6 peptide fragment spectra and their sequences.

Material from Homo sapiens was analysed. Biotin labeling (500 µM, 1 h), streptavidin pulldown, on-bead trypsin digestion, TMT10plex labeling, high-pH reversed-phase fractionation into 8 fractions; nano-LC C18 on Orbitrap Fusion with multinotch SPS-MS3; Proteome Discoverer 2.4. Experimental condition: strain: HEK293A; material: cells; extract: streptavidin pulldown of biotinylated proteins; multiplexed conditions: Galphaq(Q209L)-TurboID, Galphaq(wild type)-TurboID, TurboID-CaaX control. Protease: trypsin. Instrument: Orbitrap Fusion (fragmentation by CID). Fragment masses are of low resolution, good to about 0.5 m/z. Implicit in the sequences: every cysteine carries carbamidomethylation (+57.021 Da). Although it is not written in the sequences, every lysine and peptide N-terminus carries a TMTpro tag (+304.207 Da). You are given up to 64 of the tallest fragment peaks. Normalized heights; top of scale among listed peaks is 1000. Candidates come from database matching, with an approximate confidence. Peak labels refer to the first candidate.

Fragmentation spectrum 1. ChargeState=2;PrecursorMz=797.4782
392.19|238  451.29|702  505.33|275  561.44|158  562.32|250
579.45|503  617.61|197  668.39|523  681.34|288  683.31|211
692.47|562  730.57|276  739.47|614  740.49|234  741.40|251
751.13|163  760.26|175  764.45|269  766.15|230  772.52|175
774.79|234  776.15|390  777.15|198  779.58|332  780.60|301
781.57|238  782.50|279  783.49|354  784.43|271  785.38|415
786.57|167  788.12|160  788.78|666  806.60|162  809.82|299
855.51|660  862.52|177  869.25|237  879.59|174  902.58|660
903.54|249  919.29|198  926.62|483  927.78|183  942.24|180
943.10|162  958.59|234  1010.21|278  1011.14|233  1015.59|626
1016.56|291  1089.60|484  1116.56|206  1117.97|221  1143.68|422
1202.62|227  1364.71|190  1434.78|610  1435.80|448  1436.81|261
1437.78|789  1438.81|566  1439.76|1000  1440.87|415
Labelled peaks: 392.19 = b1; 451.29 = y1; 505.33 = b2; 561.44 = y2-H2O; 562.32 = y2-NH3; 579.45 = y2; 668.39 = b3; 692.47 = y3; 739.47 = b4; 740.49 = b4 iso1; 788.78 = p-H2O++; 855.51 = y4; 902.58 = b5; 903.54 = b5 iso1; 926.62 = y5; 927.78 = y5 iso1; 1015.59 = b6; 1016.56 = b6 iso1; 1089.60 = y6; 1143.68 = b7; 1202.62 = y7
Best hit: SLYAYIQK (confidence 99%)
Modifications: only the fixed ones | Calculated monoisotopic mass: 1592.9423 Da | Error: -0.3 ppm | Neutral mass: 1592.942 Da

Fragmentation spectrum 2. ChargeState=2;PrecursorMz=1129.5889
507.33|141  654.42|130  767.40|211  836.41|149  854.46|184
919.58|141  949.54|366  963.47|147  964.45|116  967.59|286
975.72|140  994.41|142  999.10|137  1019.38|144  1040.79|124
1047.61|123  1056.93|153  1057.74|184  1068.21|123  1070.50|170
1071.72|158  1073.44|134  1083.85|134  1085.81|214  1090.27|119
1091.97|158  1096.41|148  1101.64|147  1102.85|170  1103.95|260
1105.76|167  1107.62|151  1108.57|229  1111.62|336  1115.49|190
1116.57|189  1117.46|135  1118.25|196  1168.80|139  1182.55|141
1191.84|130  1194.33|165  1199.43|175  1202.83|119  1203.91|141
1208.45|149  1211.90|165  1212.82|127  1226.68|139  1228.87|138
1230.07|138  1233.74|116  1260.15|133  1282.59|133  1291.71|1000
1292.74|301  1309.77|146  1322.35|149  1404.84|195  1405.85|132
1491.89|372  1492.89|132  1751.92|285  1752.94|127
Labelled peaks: 507.33 = b2; 654.42 = b3; 767.40 = b4; 836.41 = b5-H2O; 854.46 = b5; 919.58 = y8; 949.54 = b6-H2O; 967.59 = b6; 1047.61 = y9; 1211.90 = b8; 1212.82 = b8 iso1; 1291.71 = y11; 1292.74 = y11 iso1; 1404.84 = y12; 1405.85 = y12 iso1; 1491.89 = y13; 1492.89 = y13 iso1; 1751.92 = y15; 1752.94 = y15 iso1
Best hit: SDFLSLPFQAIECSLAR (confidence 99%)
Modifications: only the fixed ones | Calculated monoisotopic mass: 2257.1737 Da | Error: -4.6 ppm | Neutral mass: 2257.163 Da

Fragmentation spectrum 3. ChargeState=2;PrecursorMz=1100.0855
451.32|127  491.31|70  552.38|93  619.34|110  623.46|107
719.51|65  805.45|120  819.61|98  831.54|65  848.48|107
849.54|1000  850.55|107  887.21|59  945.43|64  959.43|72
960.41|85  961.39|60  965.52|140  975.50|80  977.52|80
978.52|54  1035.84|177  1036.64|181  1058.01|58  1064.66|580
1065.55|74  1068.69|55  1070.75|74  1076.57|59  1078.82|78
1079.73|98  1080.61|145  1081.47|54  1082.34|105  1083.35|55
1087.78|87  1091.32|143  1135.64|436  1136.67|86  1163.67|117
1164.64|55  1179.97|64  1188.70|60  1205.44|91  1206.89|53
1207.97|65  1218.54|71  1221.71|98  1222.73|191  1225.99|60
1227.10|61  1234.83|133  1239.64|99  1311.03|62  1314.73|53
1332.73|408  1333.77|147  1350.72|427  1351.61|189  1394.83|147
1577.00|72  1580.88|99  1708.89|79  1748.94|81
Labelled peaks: 451.32 = y1; 491.31 = b2; 552.38 = y2; 619.34 = b3; 623.46 = y3; 805.45 = b4; 831.54 = y5-H2O; 849.54 = y5; 850.55 = y5 iso1; 965.52 = b5; 977.52 = y6; 978.52 = y6 iso1; 1036.64 = b6; 1064.66 = y7; 1065.55 = y7 iso1; 1091.32 = p-H2O++; 1135.64 = b7; 1136.67 = b7 iso1; 1163.67 = y8; 1164.64 = y8 iso1; 1222.73 = b8; 1234.83 = y9; 1332.73 = b9-H2O; 1333.77 = b9-H2O iso1; 1350.72 = b9; 1351.61 = b9 iso1; 1394.83 = y10; 1577.00 = b11; 1580.88 = y11; 1708.89 = y12; 1748.94 = b13
Best hit: SVQWCAVSQPEATK (confidence 99%)
Modifications: only the fixed ones | Calculated monoisotopic mass: 2198.1651 Da | Error: -3.9 ppm | Neutral mass: 2198.156 Da

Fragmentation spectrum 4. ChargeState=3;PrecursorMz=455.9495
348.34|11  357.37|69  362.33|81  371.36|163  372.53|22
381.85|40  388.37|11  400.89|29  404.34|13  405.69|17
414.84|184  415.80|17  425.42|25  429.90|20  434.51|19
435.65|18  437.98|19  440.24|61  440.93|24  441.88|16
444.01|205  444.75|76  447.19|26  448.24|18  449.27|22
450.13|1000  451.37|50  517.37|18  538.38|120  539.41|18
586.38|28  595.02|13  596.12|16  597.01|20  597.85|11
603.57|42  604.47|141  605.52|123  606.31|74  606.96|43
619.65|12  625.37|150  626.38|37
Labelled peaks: 362.33 = b4-H2O++; 371.36 = b4++; 381.85 = y4++; 414.84 = b5++; 425.42 = y5++; 450.13 = p-H2O+++; 538.38 = y2; 539.41 = y2 iso1; 586.38 = b3-H2O; 604.47 = b3; 625.37 = y3; 626.38 = y3 iso1
Best hit: VLSHSSK (confidence 99%)
Modifications: only the fixed ones | Calculated monoisotopic mass: 1364.8273 Da | Error: -0.5 ppm | Neutral mass: 1364.827 Da

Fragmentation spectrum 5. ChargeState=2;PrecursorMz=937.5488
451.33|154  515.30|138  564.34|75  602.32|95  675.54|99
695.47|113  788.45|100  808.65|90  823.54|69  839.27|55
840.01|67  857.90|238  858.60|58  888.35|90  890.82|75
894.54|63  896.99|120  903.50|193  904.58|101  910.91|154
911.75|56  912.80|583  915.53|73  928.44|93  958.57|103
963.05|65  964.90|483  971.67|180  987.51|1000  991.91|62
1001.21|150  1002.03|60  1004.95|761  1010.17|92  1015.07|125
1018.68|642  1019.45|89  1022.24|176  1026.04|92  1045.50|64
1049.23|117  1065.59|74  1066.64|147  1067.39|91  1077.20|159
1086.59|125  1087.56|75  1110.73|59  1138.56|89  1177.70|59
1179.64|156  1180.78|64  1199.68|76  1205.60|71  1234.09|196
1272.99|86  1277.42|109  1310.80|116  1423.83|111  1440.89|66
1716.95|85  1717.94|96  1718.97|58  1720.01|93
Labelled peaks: 451.33 = y1; 564.34 = y2; 675.54 = b3; 695.47 = y3; 788.45 = b4; 808.65 = y4; 903.50 = b5; 904.58 = b5 iso1; 928.44 = p-H2O++; 971.67 = y5; 1066.64 = b6; 1086.59 = y6; 1087.56 = y6 iso1; 1179.64 = b7; 1180.78 = b7 iso1; 1199.68 = y7; 1310.80 = b8; 1423.83 = b9; 1440.89 = y9
Best hit: EQLIDYLMLK (confidence 99%)
Modifications: only the fixed ones | Calculated monoisotopic mass: 1873.0880 Da | Error: -2.6 ppm | Neutral mass: 1873.083 Da

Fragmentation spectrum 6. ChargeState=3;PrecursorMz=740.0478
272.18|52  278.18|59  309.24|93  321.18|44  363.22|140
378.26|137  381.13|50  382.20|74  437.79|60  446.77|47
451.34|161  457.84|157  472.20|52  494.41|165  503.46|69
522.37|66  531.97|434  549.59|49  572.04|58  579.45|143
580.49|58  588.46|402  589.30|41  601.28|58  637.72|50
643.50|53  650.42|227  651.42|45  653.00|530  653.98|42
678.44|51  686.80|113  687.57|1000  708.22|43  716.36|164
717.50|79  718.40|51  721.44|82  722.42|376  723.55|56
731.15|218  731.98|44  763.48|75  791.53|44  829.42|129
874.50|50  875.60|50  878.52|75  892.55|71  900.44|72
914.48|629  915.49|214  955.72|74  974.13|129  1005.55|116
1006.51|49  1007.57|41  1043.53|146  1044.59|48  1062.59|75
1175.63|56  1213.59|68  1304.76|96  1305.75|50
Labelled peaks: 272.18 = y2; 457.84 = y8++; 472.20 = y4; 522.37 = y9++; 531.97 = b9++; 588.46 = b10++; 601.28 = y5; 650.42 = a5; 653.00 = b11++; 678.44 = b5; 791.53 = b6; 892.55 = b7; 914.48 = y8; 915.49 = y8 iso1; 974.13 = b17++; 1005.55 = b8; 1006.51 = b8 iso1; 1043.53 = y9; 1062.59 = b9; 1175.63 = b10; 1213.59 = y11; 1304.76 = b11; 1305.75 = b11 iso1
Best hit: SGGGDLTLGLEPSEEEAPR (confidence 99%)
Modifications: only the fixed ones | Calculated monoisotopic mass: 2217.1086 Da | Error: +5.9 ppm | Neutral mass: 2217.122 Da